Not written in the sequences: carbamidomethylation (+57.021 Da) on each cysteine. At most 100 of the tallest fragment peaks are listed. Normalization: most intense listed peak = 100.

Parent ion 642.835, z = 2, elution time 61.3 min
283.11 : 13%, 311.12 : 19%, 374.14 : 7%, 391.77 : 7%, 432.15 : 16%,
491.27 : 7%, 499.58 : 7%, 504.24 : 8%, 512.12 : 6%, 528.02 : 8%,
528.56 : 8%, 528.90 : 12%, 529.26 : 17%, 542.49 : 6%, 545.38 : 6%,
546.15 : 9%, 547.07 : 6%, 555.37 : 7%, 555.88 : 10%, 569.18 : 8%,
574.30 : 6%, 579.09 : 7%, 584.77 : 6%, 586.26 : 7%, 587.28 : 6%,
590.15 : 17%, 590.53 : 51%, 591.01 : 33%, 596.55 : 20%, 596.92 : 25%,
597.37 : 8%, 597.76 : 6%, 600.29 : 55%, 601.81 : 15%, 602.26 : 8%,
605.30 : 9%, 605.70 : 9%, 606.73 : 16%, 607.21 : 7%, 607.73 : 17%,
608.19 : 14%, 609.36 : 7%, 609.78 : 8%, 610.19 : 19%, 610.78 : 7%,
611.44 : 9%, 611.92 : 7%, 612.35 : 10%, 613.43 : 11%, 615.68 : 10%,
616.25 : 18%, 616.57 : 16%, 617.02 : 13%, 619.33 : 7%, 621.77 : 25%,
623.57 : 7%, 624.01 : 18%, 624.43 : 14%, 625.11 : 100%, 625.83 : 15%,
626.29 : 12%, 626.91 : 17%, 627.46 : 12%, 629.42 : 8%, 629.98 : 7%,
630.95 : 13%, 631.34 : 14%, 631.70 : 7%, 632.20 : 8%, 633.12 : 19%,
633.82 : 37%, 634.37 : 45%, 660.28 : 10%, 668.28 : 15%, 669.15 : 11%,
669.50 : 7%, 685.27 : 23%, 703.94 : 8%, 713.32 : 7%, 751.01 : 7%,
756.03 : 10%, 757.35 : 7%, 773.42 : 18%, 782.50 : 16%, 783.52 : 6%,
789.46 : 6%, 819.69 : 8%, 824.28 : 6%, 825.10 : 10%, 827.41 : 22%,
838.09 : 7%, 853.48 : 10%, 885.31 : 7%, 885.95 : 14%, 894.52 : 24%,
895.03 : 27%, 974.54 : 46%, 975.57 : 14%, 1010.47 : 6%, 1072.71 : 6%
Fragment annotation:
374.14	y3
600.29	y5
713.32	y6
827.41	y7
974.54	y8
311.12	b2
685.27	b5
1010.47	b8
668.28	b5-17
283.11	a2
633.82	p-18^2
975.57	y8 M+1
Possible identities:
- FYFNLPEVQK, probability 0.99
Modified residues: none
Chemical formula: C63H89N13O16
Intensity explained: 19%

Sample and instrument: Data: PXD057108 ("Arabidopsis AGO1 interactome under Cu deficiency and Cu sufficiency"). The origin of the sample is Arabidopsis thaliana. Conditions of this sample: strain: Col-0; material: seedlings; time: 12 days growth; extract: Strep-Tactin affinity purification of TST-AGO1 complexes. The proteins were cleaved with trypsin. Fragmentation was carried out by CID, with Orbitrap Fusion as the instrument. MS2 resolution: low (0.5 m/z tolerance).